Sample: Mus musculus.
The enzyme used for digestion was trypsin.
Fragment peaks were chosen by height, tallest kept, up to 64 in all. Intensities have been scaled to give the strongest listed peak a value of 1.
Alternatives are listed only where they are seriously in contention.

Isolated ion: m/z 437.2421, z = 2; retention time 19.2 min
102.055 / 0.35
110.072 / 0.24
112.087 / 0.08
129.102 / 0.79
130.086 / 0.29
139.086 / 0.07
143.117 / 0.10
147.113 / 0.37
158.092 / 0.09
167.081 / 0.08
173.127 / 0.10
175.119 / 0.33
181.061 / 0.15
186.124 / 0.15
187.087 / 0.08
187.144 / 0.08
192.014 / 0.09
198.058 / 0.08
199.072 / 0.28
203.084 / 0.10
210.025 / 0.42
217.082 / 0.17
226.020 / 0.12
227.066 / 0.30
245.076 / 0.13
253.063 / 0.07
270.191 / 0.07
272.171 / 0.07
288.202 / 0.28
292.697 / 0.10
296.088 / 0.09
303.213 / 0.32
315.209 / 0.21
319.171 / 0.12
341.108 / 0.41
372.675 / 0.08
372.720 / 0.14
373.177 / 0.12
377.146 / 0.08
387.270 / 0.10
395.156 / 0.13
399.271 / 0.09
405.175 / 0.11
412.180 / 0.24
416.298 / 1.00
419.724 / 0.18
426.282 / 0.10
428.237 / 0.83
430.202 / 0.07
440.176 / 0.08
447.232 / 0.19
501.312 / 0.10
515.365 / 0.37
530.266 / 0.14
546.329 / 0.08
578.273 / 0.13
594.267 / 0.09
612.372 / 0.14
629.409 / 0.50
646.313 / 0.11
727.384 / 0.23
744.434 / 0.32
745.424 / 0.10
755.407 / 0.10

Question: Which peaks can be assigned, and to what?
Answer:
- y1 +K, 147.11
- y2 +R, 303.21
- y3 +I, 416.30
- y4 +V, 515.37
- y5 +N, 629.41
- y5²⁺, 315.21
- y6 +D, 744.43
- y6²⁺, 372.72
- b2 +ED, 245.08
- y1-H2O, 129.10
- y1-NH3, 130.09
- y3-NH3, 399.27
- b2-H2O, 227.07
- b3-H2O, 341.11
- b4-H2O, 440.18
- a1, 102.06
- a2, 217.08
- p-H2O²⁺, 428.24
- int. IR, 270.19
- imm(R-NH3), 112.09

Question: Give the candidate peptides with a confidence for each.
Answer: EDNVIRK
Reliability: 99%
Could also be: none

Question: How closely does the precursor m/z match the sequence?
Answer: The expected m/z is 437.2431, making the error -2.2 ppm.